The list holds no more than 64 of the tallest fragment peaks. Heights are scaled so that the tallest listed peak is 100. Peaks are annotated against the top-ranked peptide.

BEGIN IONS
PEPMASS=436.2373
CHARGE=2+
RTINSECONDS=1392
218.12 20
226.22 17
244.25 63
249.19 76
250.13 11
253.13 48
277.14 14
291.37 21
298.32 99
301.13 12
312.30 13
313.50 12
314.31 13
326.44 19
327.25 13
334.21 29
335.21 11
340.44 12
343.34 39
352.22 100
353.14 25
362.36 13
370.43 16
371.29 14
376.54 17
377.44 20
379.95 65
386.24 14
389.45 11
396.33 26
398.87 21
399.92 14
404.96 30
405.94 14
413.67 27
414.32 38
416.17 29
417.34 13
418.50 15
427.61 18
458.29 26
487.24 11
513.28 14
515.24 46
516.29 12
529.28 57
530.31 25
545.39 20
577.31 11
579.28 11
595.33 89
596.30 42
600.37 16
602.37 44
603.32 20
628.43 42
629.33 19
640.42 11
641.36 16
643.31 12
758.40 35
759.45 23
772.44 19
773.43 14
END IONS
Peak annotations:
- y2, 244.25
- y3, 343.34
- y4, 458.29
- y5, 595.33
- y5²⁺, 298.32
- y6, 758.40
- y6²⁺, 379.95
- b2, 277.14
- b3, 414.32
- b4, 529.28
- b5, 628.43
- y2-H2O, 226.22
- b3-H2O, 396.33
- a2, 249.19
- a3, 386.24
- b4 13C, 530.31
- y5 13C, 596.30
- b5 13C, 629.33
Top hit: LYHDVPK
Est. probability: 98%
Other contenders: none
Modifications: none
Formula: C41H62N10O11
Theoretical neutral mass: 870.4600 Da
Precursor error: +0.1 ppm
Cleavages seen: 5 of 6

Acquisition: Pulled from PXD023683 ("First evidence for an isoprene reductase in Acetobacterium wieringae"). Experimental condition: organism: enrichment culture (Acetobacterium wieringae and Comamonas sp.); material: cells; medium: H2/bicarbonate minimal medium; treatment: no isoprene; time: 10 days. enzyme=trypsin. The peptide ions were fragmented by HCD; the mass spectrometer was Orbitrap Fusion Lumos. Fragment tolerance: 0.5 m/z.